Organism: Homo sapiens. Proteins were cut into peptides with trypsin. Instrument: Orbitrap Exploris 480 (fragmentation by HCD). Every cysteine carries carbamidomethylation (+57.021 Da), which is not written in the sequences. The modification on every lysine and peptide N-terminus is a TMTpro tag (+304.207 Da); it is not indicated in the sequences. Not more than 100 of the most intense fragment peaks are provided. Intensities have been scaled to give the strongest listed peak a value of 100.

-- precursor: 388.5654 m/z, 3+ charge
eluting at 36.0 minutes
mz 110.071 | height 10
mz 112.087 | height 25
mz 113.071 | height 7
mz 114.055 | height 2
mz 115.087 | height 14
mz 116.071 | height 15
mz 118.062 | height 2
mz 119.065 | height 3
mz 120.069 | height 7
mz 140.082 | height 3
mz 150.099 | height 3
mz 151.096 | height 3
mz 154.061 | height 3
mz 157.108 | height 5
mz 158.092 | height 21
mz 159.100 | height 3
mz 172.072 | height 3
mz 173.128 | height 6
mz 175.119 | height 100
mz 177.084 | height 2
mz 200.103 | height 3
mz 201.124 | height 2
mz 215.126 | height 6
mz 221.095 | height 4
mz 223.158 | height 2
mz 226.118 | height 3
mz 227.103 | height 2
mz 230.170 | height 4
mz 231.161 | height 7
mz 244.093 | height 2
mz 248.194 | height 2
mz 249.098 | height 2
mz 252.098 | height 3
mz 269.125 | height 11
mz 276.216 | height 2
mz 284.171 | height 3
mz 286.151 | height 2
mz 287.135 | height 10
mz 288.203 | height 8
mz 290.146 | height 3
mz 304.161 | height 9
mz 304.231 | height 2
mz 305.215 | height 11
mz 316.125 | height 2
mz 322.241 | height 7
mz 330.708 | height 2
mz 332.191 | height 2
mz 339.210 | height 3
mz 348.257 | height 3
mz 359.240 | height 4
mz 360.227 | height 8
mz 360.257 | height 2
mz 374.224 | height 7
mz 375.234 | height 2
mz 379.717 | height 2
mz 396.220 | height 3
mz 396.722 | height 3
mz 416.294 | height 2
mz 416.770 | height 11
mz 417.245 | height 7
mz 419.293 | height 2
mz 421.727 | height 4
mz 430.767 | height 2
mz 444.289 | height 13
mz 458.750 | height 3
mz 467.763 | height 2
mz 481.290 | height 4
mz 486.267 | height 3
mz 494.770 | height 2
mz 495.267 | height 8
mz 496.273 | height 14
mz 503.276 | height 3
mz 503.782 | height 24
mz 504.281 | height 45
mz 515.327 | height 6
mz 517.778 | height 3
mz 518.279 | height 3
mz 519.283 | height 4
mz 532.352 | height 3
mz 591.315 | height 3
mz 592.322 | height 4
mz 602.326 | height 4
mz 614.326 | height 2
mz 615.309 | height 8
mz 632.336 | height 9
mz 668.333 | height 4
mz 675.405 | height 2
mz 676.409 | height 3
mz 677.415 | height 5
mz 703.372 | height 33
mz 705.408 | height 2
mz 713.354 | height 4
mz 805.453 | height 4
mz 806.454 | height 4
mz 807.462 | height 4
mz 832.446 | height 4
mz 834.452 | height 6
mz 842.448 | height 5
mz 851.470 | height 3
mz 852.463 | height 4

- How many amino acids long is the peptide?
  It contains 7 residues.

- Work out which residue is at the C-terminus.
  That is arginine (R).

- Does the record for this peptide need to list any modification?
  No.

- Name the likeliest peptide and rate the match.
  RAQSIER
Estimated probability: 99%
Alternatives: none in contention

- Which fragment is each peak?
  112.087 R-NH3 immonium; 157.108 y1-H2O; 158.092 y1-NH3; 173.128 int SI-CO; 175.119 y1; 200.103 int AQ; 201.124 int SI; 231.161 b1²⁺; 286.151 y2-H2O; 287.135 y2-NH3; 304.161 y2; 305.215 cleaved tag; 330.708 b3²⁺; 374.224 b4²⁺; 417.245 y3; 430.767 b5²⁺; 486.267 y4-H2O; 504.281 y4; 515.327 b2-NH3; 532.352 b2; 614.326 y5-H2O; 615.309 y5-NH3; 632.336 y5; 703.372 y6

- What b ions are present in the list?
  b1, b2, b3, b4 and b5.